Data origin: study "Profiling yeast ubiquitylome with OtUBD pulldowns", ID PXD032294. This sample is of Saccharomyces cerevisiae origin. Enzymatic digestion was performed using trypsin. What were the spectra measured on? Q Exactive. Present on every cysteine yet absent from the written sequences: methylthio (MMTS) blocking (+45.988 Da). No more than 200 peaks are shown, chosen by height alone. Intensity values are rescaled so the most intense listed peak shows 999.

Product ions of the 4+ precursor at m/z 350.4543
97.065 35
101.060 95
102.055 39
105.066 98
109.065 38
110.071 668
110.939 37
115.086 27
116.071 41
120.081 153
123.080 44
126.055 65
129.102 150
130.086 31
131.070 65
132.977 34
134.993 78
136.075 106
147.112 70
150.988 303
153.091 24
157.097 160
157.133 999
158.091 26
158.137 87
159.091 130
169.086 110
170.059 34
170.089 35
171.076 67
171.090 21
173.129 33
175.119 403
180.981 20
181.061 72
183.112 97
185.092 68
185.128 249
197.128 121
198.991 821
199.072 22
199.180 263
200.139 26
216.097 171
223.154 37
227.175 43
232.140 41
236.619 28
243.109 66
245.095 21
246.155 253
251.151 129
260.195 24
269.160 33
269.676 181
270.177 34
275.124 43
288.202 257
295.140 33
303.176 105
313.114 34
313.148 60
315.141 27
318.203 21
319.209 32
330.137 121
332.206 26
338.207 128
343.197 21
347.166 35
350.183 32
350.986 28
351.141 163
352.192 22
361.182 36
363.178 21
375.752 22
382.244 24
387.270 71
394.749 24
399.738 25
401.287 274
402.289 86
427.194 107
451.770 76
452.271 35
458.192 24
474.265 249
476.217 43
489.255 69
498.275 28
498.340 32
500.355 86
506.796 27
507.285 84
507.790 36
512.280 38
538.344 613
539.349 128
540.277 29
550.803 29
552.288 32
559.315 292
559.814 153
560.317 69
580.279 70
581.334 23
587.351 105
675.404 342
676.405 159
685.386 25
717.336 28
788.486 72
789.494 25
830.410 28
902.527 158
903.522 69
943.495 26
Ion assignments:
175.119: y1
288.202: y2
401.287: y3
538.344: y4
269.676: y4²⁺
675.404: y5
338.207: y5²⁺
788.486: y6
394.749: y6²⁺
902.527: y7
451.770: y7²⁺
559.315: y9²⁺
185.128: b2
158.091: y1-NH3
507.285: y8-NH3²⁺
550.803: y9-NH3²⁺
157.133: a2
157.097: internal PS-CO
185.092: internal PS
199.180: internal LI-CO
216.097: internal SQ
223.154: internal IH-CO
227.175: internal LI
243.109: internal QN
251.151: internal IH
275.124: internal HH
295.140: internal PSQ-H2O
313.148: internal PSQ
427.194: internal PSQN
540.277: internal PSQNI
110.071: immonium H
158.137: a2 isotope
270.177: y4²⁺ isotope
402.289: y3 isotope
452.271: y7²⁺ isotope
507.790: y8-NH3²⁺ isotope
539.349: y4 isotope
559.814: y9²⁺ isotope
560.317: y9²⁺ 2nd isotope
676.405: y5 isotope
789.494: y6 isotope
Putative IDs:
1. ALPSQNIHHLIR - confident, 99%
Mods: none
Elemental formula: C62H103N21O16
Precursor mass error: -0.8 ppm
Share of listed intensity explained: 56%
Backbone bonds with an ion: 9 of 11
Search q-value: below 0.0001
Species: Saccharomyces cerevisiae
Order not fixed by the main ion series: A1-L2, S4-Q5